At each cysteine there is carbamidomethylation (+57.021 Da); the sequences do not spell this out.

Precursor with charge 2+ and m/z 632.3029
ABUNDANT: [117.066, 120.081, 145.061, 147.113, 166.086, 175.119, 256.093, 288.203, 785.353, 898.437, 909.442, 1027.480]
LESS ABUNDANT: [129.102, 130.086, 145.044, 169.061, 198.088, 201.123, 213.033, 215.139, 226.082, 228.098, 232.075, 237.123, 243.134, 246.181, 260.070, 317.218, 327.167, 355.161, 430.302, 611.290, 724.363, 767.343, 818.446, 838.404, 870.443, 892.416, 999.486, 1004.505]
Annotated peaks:
166.086 y1+
1027.480 b9+
120.081 imm F
785.353 b7+
898.437 b8+
767.343 b7-H2O+
237.123 y2+
999.486 a9+
870.443 a8+
611.290 b5+
Best match: RPQNDSSLEAF
Confidence in the match: 0.99
Modified residues: none
Calculated mass: 1262.5891 Da
Error: +1.7 ppm
Bond coverage: 5 of 10
Neutral mass: 1262.591 Da
Cleavage: one end was not made by the enzyme
Residues whose order the peaks leave open: R1-D5

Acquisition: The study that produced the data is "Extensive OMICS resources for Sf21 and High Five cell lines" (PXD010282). The study covers Spodoptera frugiperda and Trichoplusia ni. Recorded for this sample: strain: Sf21; material: cells; extract: tryptic peptides, high pH reversed-phase prefractionated; method: MaxQuant Andromeda peak list, HCD FTMS. Proteolysis was carried out with trypsin. Multiply charged fragments may be listed at their singly charged m/z, since the data were charge-deconvoluted.